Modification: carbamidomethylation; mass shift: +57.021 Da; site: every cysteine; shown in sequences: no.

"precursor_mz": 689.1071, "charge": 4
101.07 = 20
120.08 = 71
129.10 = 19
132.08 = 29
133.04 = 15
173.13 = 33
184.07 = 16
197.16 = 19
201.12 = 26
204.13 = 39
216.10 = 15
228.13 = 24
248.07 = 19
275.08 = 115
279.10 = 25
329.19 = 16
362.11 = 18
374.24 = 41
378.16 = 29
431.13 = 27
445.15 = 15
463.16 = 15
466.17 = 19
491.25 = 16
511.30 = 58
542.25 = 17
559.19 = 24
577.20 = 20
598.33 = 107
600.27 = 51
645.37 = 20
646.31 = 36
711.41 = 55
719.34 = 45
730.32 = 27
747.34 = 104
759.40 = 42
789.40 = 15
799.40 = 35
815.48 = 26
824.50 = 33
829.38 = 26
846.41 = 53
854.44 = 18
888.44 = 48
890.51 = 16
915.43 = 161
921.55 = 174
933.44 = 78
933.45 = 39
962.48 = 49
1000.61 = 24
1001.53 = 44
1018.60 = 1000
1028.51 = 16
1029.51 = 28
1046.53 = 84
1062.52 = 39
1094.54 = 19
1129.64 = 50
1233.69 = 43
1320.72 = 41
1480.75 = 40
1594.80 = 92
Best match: NNKNEFVSLINCSSQPPLISHGIGK [firm, 99%]
Precursor error: +1.0 ppm
Cleavages seen: 17 of 24
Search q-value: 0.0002
Neutral mass: 2752.399 Da
Residues whose order the peaks leave open: N1-E5, S14-Q15, G22-I23, G24-K25
Fragment annotation:
101.07 = 20 (immonium Q)
120.08 = 71 (immonium F)
129.10 = 19 (y1-H2O+)
132.08 = 29 (unknown)
133.04 = 15 (immonium C(cam))
173.13 = 33 (int SL-CO)
184.07 = 16 (unknown)
197.16 = 19 (unknown)
201.12 = 26 (int SL)
204.13 = 39 (y2+)
216.10 = 15 (int SQ)
228.13 = 24 (int IN)
248.07 = 19 (int CS)
275.08 = 115 (int NC)
279.10 = 25 (unknown)
329.19 = 16 (a3+)
362.11 = 18 (int NCS)
374.24 = 41 (y4+)
378.16 = 29 (unknown)
431.13 = 27 (unknown)
445.15 = 15 (unknown)
463.16 = 15 (int CSSQ)
466.17 = 19 (unknown)
491.25 = 16 (unknown)
511.30 = 58 (y5+)
542.25 = 17 (unknown)
559.19 = 24 (unknown)
577.20 = 20 (unknown)
598.33 = 107 (y6+)
600.27 = 51 (b5+)
645.37 = 20 (int PPLISH)
646.31 = 36 (unknown)
711.41 = 55 (y7+)
719.34 = 45 (a6+)
730.32 = 27 (b6-NH3+)
747.34 = 104 (b6+)
759.40 = 42 (unknown)
789.40 = 15 (y15-NH3++)
799.40 = 35 (unknown)
815.48 = 26 (unknown)
824.50 = 33 (y8+)
829.38 = 26 (b7-NH3+)
846.41 = 53 (b7+)
854.44 = 18 (y16++)
888.44 = 48 (unknown)
890.51 = 16 (unknown)
915.43 = 161 (b8-H2O+)
921.55 = 174 (y9+)
933.44 = 78 (unknown)
933.45 = 39 (b8+)
962.48 = 49 (unknown)
1000.61 = 24 (unknown)
1001.53 = 44 (unknown)
1018.60 = 1000 (y10+)
1028.51 = 16 (b9-H2O+)
1029.51 = 28 (unknown)
1046.53 = 84 (b9+)
1062.52 = 39 (unknown)
1094.54 = 19 (unknown)
1129.64 = 50 (y11-NH3+)
1233.69 = 43 (y12+)
1320.72 = 41 (y13+)
1480.75 = 40 (y14+)
1594.80 = 92 (y15+)

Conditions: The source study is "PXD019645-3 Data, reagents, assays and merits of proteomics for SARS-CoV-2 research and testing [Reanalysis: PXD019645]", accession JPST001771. Conditions of this sample: material: cells. Protein cleavage by trypsin. Mass spectrometer: Orbitrap Fusion Lumos.